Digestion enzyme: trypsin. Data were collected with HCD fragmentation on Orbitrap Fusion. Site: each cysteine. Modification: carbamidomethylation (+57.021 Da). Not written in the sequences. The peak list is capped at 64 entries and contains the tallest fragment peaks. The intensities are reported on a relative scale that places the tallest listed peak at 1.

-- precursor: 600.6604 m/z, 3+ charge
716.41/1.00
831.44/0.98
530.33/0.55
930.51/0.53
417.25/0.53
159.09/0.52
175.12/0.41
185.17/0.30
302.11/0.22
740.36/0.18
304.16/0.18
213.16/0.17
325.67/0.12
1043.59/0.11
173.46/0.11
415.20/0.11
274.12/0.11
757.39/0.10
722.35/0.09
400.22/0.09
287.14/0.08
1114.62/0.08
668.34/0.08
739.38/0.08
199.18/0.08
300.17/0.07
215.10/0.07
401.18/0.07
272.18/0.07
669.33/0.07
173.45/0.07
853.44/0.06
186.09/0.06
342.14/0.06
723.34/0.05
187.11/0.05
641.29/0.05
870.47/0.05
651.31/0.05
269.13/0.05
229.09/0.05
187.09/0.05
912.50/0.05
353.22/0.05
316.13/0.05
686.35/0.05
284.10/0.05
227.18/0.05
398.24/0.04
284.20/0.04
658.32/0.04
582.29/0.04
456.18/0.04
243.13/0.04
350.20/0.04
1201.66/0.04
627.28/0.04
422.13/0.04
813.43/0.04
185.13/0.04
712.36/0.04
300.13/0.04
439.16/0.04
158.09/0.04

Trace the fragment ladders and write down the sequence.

For precursor m/z 600.6604 and charge 3+: neutral mass 1798.959 Da.

y series from the C-terminal end, starting value H2O + H+ (19.018):
y1 175.12: +156.10 = R
y2 304.16: +129.04 = E
y3 417.25: +113.09 = L/I
y4 530.33: +113.08 = L/I
y5 716.41: +186.08 = W
y6 831.44: +115.03 = D
y7 930.51: +99.07 = V
y8 1043.59: +113.08 = L/I
y9 1114.62: +71.03 = A
y10 1201.66: +87.04 = S
Spacing between the final y ion and MH+: 598.31 = unidentified residues

Beginning at a proton (1.007), read the b ions from the N-terminus:
b2 213.16: +212.15 = a gap (could be L/I + V, in either order)
b3 284.20: +71.04 = A
b4 398.24: +114.04 = N
b? 686.35: +288.11 = a gap (could be C(+57.02) + K, in either order)
b? 757.39: +71.04 = A
b? 870.47: +113.08 = L/I

b 398.24 plus y 1201.66 differs from the neutral mass plus two protons by 201.07 = a gap (could be N + S, in either order)

So far the sequence reads [gap 212.15]AN[gap 201.07]SALVDWLLER, with masses in place of the unread parts. Leu and Ile weigh the same, so both are written L.

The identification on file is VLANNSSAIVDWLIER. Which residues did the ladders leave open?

Gap 212.15 -> VL (212.152)
Gap 201.07 -> NS (201.075)
Its calculated mass is 1798.958 Da, and the precursor gives 1798.959.

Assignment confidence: 99%
Ions assigned: 158.09 -> y1-NH3 | 159.09 -> imm. W | 175.12 -> y1 | 185.13 -> int LA | 185.17 -> a2 | 186.09 -> int AN | 187.11 -> int VD-CO | 199.18 -> int LI-CO | 213.16 -> b2 | 215.10 -> int VD | 227.18 -> int LI | 229.09 -> int NN | 243.13 -> int IE | 272.18 -> int WL-CO | 274.12 -> int DW-CO | 284.20 -> b3 | 287.14 -> y2-NH3 | 300.13 -> int ANN | 300.17 -> int WL | 302.11 -> int DW | 304.16 -> y2 | 316.13 -> int NNS | 350.20 -> y5-NH3++ | 398.24 -> b4 | 400.22 -> y3-NH3 | 401.18 -> int VDW | 415.20 -> int DWL | 417.25 -> y3 | 530.33 -> y4 | 582.29 -> b6-NH3 | 668.34 -> b7-H2O | 669.33 -> b7-NH3 | 686.35 -> b7 | 716.41 -> y5 | 739.38 -> b8-H2O | 740.36 -> b8-NH3 | 757.39 -> b8 | 813.43 -> y6-H2O | 831.44 -> y6 | 853.44 -> b9-NH3 | 870.47 -> b9 | 912.50 -> y7-H2O | 930.51 -> y7 | 1043.59 -> y8 | 1114.62 -> y9 | 1201.66 -> y10